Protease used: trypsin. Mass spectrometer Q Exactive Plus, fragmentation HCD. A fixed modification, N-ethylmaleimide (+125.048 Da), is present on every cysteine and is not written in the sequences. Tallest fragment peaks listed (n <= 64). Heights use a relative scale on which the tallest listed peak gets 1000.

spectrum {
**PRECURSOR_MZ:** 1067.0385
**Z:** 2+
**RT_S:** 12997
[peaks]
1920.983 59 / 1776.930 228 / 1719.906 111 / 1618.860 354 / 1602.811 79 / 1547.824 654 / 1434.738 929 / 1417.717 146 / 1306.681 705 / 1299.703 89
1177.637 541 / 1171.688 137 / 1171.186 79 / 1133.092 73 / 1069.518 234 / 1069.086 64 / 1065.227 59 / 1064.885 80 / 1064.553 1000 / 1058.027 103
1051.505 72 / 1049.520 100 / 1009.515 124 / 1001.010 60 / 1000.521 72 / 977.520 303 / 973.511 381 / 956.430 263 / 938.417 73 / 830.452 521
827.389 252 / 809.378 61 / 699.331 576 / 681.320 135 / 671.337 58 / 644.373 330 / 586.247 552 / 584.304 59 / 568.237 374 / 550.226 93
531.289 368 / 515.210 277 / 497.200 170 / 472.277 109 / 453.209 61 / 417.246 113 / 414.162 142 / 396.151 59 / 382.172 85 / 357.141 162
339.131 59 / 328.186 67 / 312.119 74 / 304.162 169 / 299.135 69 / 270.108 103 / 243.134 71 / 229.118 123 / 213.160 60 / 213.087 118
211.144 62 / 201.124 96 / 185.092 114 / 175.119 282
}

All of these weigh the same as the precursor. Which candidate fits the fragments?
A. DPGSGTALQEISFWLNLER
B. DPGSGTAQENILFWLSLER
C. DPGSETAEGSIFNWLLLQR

The answer is A. Matching b and y ions: 27 for A, 15 for B and 7 for C.

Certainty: 99%
Peak identities: 1064.553 y8 | 1434.738 y11 | 1306.681 y10 | 1547.824 y12 | 699.331 b8 | 586.247 b7 | 1177.637 y9 | 830.452 y6 | 568.237 b7-H2O | 531.289 y4 | 1618.860 y13 | 644.373 y5 | 977.520 y7 | 175.119 y1 | 515.210 b6 | 956.430 b10 | 827.389 b9 | 1069.518 b11 | 1776.930 y15 | 497.200 b6-H2O | 304.162 y2 | 357.141 b4 | 1417.717 y11-NH3 | 414.162 b5 | 681.320 b8-H2O | 1009.515 y18++ | 213.087 b2 | 185.092 a2 | 417.246 y3 | 1719.906 y14 | 1058.027 precursor-H2O++ | 270.108 b3 | 201.124 IS internal | 938.417 b10-H2O | 1000.521 y18-H2O++ | 1051.505 b11-H2O | 243.134 EI internal | 299.135 PGSG internal | 809.378 b9-H2O | 1001.010 y18-NH3++ | 339.131 b4-H2O | 396.151 b5-H2O | 1920.983 y17 | 671.337 a8